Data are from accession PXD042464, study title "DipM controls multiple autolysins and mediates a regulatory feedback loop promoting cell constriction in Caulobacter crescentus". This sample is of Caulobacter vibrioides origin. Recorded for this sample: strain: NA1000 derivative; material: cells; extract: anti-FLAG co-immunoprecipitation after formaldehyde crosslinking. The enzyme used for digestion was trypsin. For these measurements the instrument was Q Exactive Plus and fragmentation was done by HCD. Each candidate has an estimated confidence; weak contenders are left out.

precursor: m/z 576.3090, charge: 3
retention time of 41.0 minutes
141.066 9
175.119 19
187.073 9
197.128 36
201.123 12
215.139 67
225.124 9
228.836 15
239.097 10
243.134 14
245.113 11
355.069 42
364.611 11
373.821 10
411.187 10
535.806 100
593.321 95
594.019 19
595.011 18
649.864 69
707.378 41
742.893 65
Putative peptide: ELADIDGQIQAEIRR
Posterior probability: 90%
PTMs: none
Precursor mass error: +2.4 ppm
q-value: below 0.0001
Source protein: non-specific protein-tyrosine kinase (CCNA_00163, A0A0H3C4L4)
Residues: 339-353
Organism: Caulobacter vibrioides
Stretches of unproven order: E1-L2, G7-R14
Peak assignments: 175.119 y1, 535.806 y9²⁺, 593.321 y10²⁺, 649.864 y11²⁺, 707.378 y12²⁺, 742.893 y13²⁺, 243.134 b2, 225.124 b2-H2O, 411.187 b4-H2O, 215.139 a2, 187.073 internal-AD